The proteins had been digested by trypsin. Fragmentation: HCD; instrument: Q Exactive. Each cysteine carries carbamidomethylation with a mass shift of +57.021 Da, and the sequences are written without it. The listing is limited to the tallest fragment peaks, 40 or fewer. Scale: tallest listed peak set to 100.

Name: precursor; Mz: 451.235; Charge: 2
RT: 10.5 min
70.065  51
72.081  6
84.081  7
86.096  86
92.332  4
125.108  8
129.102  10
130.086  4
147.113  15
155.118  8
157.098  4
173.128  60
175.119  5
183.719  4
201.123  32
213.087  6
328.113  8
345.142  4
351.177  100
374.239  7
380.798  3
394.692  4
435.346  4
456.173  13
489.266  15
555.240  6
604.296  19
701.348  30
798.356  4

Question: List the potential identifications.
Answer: LSPDDQVK
Posterior probability: 0.99

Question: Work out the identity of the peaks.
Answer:
mz,ion
70.065,immonium P
72.081,immonium V
84.081,immonium K-NH3
86.096,immonium L/I
129.102,y1-H2O
130.086,y1-NH3
147.113,y1
173.128,a2
201.123,b2
213.087,int PD
328.113,int PDD
351.177,y6^2
374.239,y3
394.692,y7^2
456.173,int PDDQ
489.266,y4
555.240,int PDDQV
604.296,y5
701.348,y6

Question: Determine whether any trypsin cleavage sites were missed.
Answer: None were missed.

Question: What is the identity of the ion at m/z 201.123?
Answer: Ion b2 is the peak at m/z 201.123: the first 2 residues (LS), charge 1+.